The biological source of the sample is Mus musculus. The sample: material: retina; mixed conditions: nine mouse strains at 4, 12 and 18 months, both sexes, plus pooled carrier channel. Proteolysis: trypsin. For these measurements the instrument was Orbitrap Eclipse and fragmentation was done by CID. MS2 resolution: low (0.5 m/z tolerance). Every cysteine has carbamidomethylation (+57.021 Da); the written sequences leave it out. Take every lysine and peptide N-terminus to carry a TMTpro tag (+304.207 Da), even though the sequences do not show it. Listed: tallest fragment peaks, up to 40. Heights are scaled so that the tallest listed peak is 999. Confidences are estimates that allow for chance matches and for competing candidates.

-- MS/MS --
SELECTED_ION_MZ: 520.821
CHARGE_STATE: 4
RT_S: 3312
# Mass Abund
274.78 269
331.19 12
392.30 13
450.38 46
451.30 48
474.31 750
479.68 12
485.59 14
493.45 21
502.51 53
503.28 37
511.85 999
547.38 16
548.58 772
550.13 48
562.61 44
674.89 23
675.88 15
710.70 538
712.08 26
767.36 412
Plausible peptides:
- KAEADPQAIPK (prob. 98%)
Modified residues: only the fixed ones | Elemental formula: C75[13C]21H161N17[15N]6O26 | Monoisotopic mass: 2079.2510 Da | Explained intensity: 51% | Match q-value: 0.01 | Taxon: Mus musculus
Assignments: {"548.58": "y2", "710.70": "b8 2+", "767.36": "b9 2+", "274.78": "y2 2+", "451.30": "y1", "562.61": "b5 2+", "674.89": "b7 2+"}